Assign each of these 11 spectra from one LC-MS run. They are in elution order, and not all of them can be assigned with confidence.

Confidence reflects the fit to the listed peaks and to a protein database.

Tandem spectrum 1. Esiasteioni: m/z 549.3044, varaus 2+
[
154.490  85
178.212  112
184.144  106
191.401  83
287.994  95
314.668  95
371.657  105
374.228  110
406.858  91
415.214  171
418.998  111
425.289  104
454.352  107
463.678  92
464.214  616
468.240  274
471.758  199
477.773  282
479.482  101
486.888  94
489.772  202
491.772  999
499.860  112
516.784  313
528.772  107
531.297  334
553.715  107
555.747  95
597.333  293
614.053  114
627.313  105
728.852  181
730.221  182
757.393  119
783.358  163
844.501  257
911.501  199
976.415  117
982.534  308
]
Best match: none found

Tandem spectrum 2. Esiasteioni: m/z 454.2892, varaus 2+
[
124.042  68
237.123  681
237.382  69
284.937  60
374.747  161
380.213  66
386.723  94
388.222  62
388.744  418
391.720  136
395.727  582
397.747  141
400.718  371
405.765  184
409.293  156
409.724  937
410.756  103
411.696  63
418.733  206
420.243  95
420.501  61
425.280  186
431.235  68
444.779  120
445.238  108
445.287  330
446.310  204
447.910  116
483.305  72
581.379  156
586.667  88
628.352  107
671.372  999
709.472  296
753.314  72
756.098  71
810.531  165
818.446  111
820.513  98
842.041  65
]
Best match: PTKRPPVL
Confidence: 0.98
Molecular formula: C42H74N12O10
Error: -1.4 ppm
Backbone bonds with an ion: 5 of 7
Stretches of unproven order: P5-V7
Annotated peaks: 425.280 y4, 581.379 y5, 709.472 y6, 810.531 y7, 405.765 y7^2+, 483.305 b4, 388.744 b7^2+, 445.287 parent-H2O^2+

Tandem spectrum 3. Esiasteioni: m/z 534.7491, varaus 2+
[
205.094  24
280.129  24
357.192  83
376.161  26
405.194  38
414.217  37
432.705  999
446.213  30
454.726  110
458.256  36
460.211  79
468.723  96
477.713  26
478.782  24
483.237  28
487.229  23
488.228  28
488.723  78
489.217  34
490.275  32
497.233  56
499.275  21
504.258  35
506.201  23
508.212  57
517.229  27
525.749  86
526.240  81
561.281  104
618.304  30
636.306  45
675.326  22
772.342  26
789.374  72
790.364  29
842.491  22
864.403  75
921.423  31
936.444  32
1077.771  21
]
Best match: FGPMKGGNFGG
Confidence: 0.99
Molecular formula: C48H69N13O13S
Error: -2.1 ppm
Backbone bonds with an ion: 9 of 10
Stretches of unproven order: P3-M4
Annotated peaks: 280.129 y3, 508.212 y6, 636.306 y7, 864.403 y9, 432.705 y9^2+, 921.423 y10, 205.094 b2, 561.281 b5, 618.304 b6, 675.326 b7, 789.374 b8, 936.444 b9, 468.723 b9^2+, 497.233 b10^2+, 376.161 y4-H2O, 772.342 b8-NH3, 460.211 b9-NH3^2+, 488.228 b10-H2O^2+, 488.723 b10-NH3^2+, 525.749 parent-H2O^2+, 526.240 parent-NH3^2+, 357.192 internal PMK, 414.217 internal GPMK

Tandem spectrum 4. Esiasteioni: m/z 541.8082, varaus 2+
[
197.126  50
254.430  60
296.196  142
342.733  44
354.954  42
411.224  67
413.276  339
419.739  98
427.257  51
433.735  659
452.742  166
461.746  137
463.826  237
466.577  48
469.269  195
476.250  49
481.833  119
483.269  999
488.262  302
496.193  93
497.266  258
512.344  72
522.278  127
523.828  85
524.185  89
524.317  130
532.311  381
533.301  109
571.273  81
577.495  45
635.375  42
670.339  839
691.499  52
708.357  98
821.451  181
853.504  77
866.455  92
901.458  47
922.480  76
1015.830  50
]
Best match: NRYHVPVVV
Confidence: 0.90
Molecular formula: C50H79N15O12
Error: -1.3 ppm
Backbone bonds with an ion: 4 of 8
Stretches of unproven order: N1-H4, P6-V7
Annotated peaks: 413.276 y4, 512.344 y5, 571.273 b4, 670.339 b5, 866.455 b7, 433.735 b7^2+, 483.269 b8^2+, 296.196 internal VPV

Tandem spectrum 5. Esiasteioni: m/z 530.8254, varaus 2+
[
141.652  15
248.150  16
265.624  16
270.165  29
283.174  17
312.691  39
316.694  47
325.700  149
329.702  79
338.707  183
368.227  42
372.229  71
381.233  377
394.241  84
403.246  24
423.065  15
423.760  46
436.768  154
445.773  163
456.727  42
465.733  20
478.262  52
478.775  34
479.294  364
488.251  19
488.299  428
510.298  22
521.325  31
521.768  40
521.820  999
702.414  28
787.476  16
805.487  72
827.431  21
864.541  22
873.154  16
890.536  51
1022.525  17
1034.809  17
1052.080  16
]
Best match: unassigned

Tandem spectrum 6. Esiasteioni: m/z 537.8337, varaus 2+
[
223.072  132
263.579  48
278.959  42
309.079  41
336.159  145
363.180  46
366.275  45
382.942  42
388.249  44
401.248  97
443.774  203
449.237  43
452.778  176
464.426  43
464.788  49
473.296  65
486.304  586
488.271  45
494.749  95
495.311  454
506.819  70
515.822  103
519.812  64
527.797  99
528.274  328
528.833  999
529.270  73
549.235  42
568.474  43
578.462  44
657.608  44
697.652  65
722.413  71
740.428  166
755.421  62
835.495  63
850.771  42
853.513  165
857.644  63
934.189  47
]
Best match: unassigned

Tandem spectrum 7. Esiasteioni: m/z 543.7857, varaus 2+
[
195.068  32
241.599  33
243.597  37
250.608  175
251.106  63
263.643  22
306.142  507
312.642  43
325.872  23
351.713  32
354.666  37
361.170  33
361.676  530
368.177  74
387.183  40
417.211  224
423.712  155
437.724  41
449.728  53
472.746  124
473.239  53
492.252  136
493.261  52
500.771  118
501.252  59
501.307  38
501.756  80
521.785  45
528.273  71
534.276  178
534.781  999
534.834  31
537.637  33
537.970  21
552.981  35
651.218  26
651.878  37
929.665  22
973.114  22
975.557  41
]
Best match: unknown

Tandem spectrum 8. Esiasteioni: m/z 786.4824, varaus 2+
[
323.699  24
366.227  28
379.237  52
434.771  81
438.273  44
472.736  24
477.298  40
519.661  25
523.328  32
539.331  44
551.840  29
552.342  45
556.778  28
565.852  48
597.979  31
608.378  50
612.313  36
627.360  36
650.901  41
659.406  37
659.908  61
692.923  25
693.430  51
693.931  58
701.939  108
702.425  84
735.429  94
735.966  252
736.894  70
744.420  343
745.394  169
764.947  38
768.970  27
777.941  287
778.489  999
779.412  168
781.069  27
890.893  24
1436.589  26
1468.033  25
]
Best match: not identified

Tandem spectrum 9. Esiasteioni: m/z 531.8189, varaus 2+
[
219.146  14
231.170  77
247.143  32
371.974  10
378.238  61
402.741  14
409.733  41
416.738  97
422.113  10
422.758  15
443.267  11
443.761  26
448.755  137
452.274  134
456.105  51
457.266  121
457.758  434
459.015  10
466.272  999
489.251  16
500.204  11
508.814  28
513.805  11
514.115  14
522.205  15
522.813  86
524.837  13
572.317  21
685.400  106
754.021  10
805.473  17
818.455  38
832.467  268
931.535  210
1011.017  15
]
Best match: TRLSNIFVI
Confidence: 0.45
Alternatives: TRISNIFVI - 0.45
I/L variants: identical fragment masses.
Annotated peaks under the best match: 231.170 y2, 378.238 y3, 572.317 b5, 685.400 b6, 832.467 b7, 416.738 b7^2+, 931.535 b8, 466.272 b8^2+, 457.266 b8-H2O^2+, 457.758 b8-NH3^2+, 522.813 parent-H2O^2+, 247.143 internal FV

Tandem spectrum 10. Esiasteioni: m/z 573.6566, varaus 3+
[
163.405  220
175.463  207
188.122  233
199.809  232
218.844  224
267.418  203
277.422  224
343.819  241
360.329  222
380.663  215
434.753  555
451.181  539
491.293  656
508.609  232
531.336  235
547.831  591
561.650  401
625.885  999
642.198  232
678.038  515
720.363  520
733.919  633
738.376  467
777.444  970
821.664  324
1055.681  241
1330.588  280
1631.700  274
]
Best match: AGRLAGLSAALLRTDSF
Confidence: 0.90
Molecular formula: C75H127N23O23
Error: +0.3 ppm
Backbone bonds with an ion: 6 of 16
Stretches of unproven order: A1-A10, T14-D15
Annotated peaks: 738.376 y6, 434.753 b10^2+, 491.293 b11^2+, 547.831 b12^2+, 625.885 b13^2+, 733.919 b15^2+, 777.444 b16^2+, 451.181 y4-H2O, 720.363 y6-H2O

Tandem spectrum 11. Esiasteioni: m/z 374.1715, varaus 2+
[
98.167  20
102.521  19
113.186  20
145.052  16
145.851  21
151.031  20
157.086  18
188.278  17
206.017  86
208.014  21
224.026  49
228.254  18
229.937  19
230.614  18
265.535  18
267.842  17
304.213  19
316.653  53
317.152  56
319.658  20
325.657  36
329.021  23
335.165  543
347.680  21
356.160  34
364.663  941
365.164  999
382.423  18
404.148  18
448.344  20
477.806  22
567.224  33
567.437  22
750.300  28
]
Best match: no reliable match

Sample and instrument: Taxon: Homo sapiens. Sample details: material: peripheral blood mononuclear cells; clinical group: acute myeloid leukemia; extract: HLA-bound peptides (immunoprecipitation). Peptides analyzed as is, no protease digest. Frag. method: CID.